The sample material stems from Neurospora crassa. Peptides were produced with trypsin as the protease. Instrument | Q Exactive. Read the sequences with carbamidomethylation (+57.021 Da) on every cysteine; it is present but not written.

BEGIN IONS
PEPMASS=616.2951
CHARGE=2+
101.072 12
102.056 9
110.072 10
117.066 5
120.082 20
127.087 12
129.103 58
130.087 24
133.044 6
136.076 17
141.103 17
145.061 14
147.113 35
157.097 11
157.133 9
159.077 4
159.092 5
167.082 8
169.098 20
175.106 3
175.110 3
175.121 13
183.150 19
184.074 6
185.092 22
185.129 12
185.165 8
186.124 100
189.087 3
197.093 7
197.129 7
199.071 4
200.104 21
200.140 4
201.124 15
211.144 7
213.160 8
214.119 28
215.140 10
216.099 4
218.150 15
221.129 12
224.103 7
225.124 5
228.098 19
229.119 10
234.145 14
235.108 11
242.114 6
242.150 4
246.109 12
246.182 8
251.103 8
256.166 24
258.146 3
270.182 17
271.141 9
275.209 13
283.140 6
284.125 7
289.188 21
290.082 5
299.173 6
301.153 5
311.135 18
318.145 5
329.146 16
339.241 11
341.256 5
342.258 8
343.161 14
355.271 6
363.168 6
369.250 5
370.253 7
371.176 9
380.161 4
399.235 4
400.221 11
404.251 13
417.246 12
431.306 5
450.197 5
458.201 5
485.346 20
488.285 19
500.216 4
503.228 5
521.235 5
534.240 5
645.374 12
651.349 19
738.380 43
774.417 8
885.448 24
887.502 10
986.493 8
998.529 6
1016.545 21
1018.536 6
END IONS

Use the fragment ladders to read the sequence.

From precursor m/z 616.2951 and charge 2+, the neutral mass comes to 1230.576 Da.

From a start of water plus a proton (19.018), the y ions read from the C-terminal end:
y1 147.113: +128.095 = K
y2 218.150: +71.037 = A
y3 289.188: +71.038 = A
y4 417.246: +128.058 = Q
y5 488.285: +71.039 = A
y6 651.349: +163.064 = Y
y7 738.380: +87.031 = S
y8 885.448: +147.068 = F
y9 986.493: +101.045 = T
Subtracting the last y ion from MH+: 245.09 = a mass that would fit M + N

b series, N-terminal end first, starting from the mass of a proton (1.007):
b2 145.061: +144.054 = a mass that would fit G + S
b3 246.109: +101.048 = T

Putting the steps together: [144.054 Da]TTFSYAQAAK. This is not a full sequence.

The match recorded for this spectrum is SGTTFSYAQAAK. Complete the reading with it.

- SG: calculated 144.053, observed 144.054
Whole peptide: calculated 1230.588 Da, measured 1230.576.

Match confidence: probable
Annotation: [(129.10, "y1-H2O"), (738.38, "y7"), (147.11, "y1"), (885.45, "y8"), (130.09, "y1-NH3"), (289.19, "y3"), (120.08, "imm(F)"), (228.10, "b3-H2O"), (651.35, "y6"), (488.29, "y5"), (136.08, "imm(Y)"), (329.15, "b4-H2O"), (218.15, "y2"), (201.12, "y2-NH3"), (145.06, "b2"), (417.25, "y4"), (101.07, "imm(Q)"), (246.11, "b3"), (400.22, "y4-NH3"), (271.14, "internal AQA"), (986.49, "y9"), (363.17, "internal YAQ"), (117.07, "a2"), (450.20, "internal SYAQ"), (200.14, "y2-H2O"), (399.24, "y4-H2O")]